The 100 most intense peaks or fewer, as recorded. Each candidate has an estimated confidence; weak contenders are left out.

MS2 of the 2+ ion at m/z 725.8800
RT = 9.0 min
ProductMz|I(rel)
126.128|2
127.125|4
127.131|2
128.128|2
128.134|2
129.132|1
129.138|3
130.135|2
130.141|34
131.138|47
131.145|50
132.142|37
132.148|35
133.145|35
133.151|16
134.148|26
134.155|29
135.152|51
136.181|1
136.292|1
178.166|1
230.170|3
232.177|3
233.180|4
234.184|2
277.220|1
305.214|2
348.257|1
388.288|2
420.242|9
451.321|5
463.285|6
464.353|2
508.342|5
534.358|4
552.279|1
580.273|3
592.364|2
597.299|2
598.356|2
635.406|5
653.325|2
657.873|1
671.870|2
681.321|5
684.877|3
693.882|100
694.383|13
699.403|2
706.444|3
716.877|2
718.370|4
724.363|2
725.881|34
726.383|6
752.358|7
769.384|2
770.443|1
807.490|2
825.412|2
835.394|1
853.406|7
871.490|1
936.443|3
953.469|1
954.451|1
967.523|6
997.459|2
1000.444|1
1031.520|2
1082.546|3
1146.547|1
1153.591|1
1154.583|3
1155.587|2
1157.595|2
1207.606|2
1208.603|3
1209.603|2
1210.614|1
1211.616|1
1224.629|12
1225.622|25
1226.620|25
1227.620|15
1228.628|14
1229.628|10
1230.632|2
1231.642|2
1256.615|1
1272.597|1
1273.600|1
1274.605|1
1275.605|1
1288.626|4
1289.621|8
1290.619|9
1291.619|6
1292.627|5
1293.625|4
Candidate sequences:
1) [TMTpro]-DC[Carbamidomethyl]TATM[Oxidation]K[TMTpro] (near certain)
Mods: a TMTpro tag on the N-terminus, carbamidomethylation on C2, oxidation on M6 and a TMTpro tag on K7; Share of listed intensity explained: 74%; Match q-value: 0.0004; Order not shown by the fragments: none
Labelled peaks: 451.32 (y1), 598.36 (y2), 699.40 (y3), 770.44 (y4), 871.49 (y5), 1031.52 (y6), 420.24 (b1), 580.27 (b2), 681.32 (b3), 752.36 (b4), 853.41 (b5), 1000.44 (b6), 534.36 (y2-CH4SO), 635.41 (y3-CH4SO), 706.44 (y4-CH4SO), 807.49 (y5-CH4SO), 967.52 (y6-CH4SO), 835.39 (b5-H2O), 936.44 (b6-CH4SO), 552.28 (a2), 653.33 (a3), 724.36 (a4), 825.41 (a5), 693.88 (parent-CH4SO++), 716.88 (parent-H2O++), 725.88 (parent++), 305.21 (intact tag), 126.13 (reporter ion), 127.13 (reporter ion), 127.13 (reporter ion), 128.13 (reporter ion), 128.13 (reporter ion), 129.13 (reporter ion), 129.14 (reporter ion), 130.14 (reporter ion), 130.14 (reporter ion), 131.14 (reporter ion), 131.15 (reporter ion), 132.14 (reporter ion), 132.15 (reporter ion), 133.15 (reporter ion), 133.15 (reporter ion), 134.15 (reporter ion), 134.16 (reporter ion), 135.15 (reporter ion), 694.38 (parent-CH4SO++ isotope), 726.38 (parent++ isotope)

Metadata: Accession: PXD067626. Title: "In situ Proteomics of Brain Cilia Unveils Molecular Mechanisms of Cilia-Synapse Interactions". The sample is from Mus musculus. The sample: extract: streptavidin-enriched biotinylated proteins; fraction: fraction 5. Cleavage enzyme: trypsin. Fragmentation type: HCD.